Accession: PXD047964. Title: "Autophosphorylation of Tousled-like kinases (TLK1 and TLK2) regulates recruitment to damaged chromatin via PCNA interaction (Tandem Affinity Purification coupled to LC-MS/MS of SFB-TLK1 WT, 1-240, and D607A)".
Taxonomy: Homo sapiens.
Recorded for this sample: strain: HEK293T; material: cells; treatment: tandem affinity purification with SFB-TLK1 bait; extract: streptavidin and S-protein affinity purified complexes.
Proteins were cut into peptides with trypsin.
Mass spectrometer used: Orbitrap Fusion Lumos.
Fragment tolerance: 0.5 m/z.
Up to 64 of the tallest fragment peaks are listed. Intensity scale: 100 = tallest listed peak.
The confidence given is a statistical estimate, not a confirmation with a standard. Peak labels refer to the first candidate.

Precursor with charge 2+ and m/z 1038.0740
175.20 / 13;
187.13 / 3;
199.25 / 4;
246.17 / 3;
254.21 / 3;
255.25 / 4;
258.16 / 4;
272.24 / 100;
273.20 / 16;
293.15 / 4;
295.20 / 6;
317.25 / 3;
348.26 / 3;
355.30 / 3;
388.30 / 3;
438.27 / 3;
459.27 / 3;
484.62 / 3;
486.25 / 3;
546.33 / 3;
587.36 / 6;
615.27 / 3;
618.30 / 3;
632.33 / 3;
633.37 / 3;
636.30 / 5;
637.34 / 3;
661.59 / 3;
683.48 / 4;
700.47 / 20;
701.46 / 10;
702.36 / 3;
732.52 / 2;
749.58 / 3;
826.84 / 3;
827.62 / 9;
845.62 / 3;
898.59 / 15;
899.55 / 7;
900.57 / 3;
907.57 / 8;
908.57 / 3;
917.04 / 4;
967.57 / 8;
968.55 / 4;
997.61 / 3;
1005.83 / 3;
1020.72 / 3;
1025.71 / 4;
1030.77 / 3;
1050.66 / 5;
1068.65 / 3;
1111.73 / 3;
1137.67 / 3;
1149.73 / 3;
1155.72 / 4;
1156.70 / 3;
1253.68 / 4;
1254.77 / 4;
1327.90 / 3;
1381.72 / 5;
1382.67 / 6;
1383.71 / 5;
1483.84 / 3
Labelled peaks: 827.62 [y8-H2O]; 199.25 [a2]; 355.30 [b3]; 348.26 [y3]; 845.62 [y8]; 459.27 [y4-H2O]; 1030.77 [y9]; 438.27 [b4-H2O]; 732.52 [y7]
Call: IIQTDLTM[Oxidation]LK[Carbamidomethyl]LAALESNK (confidence 30%); alternatively IIQTD[Carbamidomethyl]LTM[Oxidation]LKLAALESNK (confidence 5%); alternatively something unlisted (confidence 65%)
Positional isomers that this scan does not fully resolve.
Measured neutral mass: 2074.133 Da